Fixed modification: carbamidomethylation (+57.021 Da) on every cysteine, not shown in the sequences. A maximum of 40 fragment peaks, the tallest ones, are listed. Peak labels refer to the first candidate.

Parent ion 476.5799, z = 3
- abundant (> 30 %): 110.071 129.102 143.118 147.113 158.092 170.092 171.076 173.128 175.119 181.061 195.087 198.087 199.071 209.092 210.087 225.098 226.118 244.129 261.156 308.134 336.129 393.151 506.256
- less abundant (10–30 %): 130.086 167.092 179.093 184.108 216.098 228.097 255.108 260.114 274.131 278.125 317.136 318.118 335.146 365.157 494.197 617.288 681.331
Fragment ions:
- immonium H, 110.071
- y1-H2O, 129.102
- y1-NH3, 130.086
- y1, 147.113
- b2-H2O, 198.087
- b2-NH3, 199.071
- b2, 216.098
- y2-NH3, 244.129
- y2, 261.156
- b3-H2O, 335.146
- b3-NH3, 336.129
- b4-NH3, 393.151
- b5-NH3, 494.197
- y5, 506.256
- y6-NH3, 617.288
- b7, 681.331
Potential peptides:
1) QSHGTIGLQSGTNK | 0.90
PTMs: none; Molecular formula: C58H98N20O22; Calculated mass: 1426.7165 Da; Mass error: +1.0 ppm; Bond coverage: 5 of 13; Residues the ladder does not order: Q1-S2, H3-G7, L8-Q9, S10-T12

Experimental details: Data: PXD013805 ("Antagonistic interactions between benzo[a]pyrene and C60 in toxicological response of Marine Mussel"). Species sampled: Mytilus galloprovincialis. Marine mussels were exposed for 3 days to benzo[a]pyrene, fullerene (nC60) or mixtures of benzo[a]pyrene with 1 mg/L nC60, against a DMSO vehicle control, to study the interaction of the two contaminants. Label-free shotgun proteomics of digestive gland tissue (3 pooled mussels per replicate) was used alongside DNA damage biomarkers and chemical uptake measurements. The sample: material: digestive gland. For digestion, trypsin was used. MS instrument: LTQ Orbitrap Velos.